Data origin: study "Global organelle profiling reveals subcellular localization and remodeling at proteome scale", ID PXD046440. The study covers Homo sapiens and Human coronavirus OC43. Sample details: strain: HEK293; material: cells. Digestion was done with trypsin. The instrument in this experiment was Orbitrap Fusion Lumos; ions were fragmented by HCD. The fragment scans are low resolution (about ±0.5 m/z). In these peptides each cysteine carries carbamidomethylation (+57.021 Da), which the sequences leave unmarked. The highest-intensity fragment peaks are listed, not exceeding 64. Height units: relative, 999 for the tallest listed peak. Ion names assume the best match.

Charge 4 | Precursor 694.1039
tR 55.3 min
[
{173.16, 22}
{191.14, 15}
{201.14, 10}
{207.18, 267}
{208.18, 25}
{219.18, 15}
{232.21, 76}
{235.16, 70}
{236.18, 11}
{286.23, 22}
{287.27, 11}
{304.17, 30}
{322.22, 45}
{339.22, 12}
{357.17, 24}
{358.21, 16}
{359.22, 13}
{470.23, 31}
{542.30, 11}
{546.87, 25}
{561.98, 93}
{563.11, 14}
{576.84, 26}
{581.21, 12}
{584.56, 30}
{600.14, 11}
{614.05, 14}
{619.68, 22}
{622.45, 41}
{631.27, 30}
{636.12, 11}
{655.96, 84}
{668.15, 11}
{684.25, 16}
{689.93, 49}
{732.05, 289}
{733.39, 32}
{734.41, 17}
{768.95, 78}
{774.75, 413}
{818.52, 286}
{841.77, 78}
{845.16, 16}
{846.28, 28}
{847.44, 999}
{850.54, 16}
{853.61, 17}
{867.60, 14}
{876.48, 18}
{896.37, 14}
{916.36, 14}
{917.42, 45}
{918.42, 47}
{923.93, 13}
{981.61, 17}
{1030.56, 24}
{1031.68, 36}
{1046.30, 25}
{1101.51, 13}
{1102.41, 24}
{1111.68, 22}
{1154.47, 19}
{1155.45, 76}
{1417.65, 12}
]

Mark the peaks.
232.21 y2 +GR | 561.98 y10^2+ | 619.68 y11^2+ +D | 546.87 y14^3+ +RDE | 584.56 y15^3+ +I | 655.96 y17^3+ +TL | 732.05 y19^3+ +DL | 774.75 y20^3+ +Q | 818.52 y21^3+ +M | 847.44 y22^3+ +S | 235.16 b2 +SF | 322.22 b3 +S | 918.42 b16^2+ | 304.17 b3-H2O | 207.18 a2 | 689.93 precursor-H2O^4+

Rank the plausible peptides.
SFSMQDLTLIRDEDALPLQRPDGR
Probability: 99%